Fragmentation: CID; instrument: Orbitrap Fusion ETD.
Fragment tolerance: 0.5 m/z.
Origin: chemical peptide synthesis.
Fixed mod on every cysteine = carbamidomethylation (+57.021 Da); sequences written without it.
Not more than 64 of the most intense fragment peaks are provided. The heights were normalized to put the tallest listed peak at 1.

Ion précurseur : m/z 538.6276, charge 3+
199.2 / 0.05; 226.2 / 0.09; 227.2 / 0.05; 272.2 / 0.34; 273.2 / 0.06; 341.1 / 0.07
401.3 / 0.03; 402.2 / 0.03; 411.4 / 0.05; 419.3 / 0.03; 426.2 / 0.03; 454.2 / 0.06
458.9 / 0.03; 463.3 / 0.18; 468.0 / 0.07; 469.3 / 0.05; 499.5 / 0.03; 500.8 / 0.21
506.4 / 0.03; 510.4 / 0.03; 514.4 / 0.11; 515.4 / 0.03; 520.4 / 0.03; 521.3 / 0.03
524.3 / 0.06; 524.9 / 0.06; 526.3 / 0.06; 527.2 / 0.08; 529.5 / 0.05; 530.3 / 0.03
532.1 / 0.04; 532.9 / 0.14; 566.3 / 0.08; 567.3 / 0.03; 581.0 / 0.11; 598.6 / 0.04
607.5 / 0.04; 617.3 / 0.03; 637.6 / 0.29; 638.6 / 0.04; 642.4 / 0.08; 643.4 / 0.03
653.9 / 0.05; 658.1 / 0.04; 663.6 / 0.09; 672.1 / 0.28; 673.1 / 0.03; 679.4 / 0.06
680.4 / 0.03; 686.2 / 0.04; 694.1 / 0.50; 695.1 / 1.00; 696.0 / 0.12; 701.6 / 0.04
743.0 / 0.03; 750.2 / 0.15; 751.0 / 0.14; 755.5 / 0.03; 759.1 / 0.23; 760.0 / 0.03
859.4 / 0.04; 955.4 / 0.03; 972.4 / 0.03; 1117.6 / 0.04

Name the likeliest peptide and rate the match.
* PQDIYNQLKIEPR (99%)

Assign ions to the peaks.
b2: 226.2
y2: 272.2
b3: 341.1
y3: 401.3
b4: 454.2
y8^2+: 499.5
y4: 514.4
y4 M+1: 515.4
precursor-18^3+: 532.9
y9^2+: 581.0
b10^2+: 607.5
b5: 617.3
y10^2+: 637.6
y5: 642.4
y5 M+1: 643.4
b11^2+: 672.1
y11^2+: 695.1
y12-18^2+: 750.2
y6: 755.5
y12^2+: 759.1
b7: 859.4